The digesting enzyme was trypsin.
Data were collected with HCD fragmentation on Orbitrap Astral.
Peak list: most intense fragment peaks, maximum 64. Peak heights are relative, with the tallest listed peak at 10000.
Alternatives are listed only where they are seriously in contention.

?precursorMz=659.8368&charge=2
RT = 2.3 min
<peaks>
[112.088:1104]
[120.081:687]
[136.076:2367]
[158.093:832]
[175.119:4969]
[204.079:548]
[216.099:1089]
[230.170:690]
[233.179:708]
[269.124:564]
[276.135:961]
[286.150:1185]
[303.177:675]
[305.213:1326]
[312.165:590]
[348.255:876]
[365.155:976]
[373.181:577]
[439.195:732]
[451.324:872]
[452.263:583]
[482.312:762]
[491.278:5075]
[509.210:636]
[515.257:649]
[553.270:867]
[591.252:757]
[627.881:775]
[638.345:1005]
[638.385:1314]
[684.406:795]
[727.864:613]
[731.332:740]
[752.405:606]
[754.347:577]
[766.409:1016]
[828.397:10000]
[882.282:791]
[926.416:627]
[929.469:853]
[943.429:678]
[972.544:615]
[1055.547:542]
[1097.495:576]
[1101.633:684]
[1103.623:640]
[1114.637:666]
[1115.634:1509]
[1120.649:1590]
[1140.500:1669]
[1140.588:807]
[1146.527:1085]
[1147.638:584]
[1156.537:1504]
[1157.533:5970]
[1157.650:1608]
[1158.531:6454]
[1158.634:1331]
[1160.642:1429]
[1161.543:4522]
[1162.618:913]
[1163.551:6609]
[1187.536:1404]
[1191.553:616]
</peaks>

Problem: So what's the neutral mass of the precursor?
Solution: Applying (m/z − 1.00728) × 2 yields 1317.659 Da.

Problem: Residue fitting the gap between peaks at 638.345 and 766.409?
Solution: Spacing 128.064 -> glutamine (Q), residue mass 128.059.

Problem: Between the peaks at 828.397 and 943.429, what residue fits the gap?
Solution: Peak-to-peak difference 115.032; matches aspartate (D), residue mass 115.027.

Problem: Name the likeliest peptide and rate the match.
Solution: [TMTpro]-ADFQYSQR (confident, 99%)

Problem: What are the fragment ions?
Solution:
- imm. R-NH3, 112.088
- imm. F, 120.081
- imm. Y, 136.076
- y1-NH3, 158.093
- y1, 175.119
- y2-NH3, 286.150
- y2, 303.177
- cleaved tag, 305.213
- a1, 348.255
- y3-NH3, 373.181
- int. FQY, 439.195
- b2, 491.278
- y4, 553.270
- b3, 638.345
- b4, 766.409
- y6, 828.397
- b5, 929.469
- y7, 943.429

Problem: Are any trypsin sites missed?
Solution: Count: 0.

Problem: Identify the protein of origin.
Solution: Alpha/beta hydrolase domain-containing protein 17A (ABHD17A, Q96GS6), residues 74 to 81.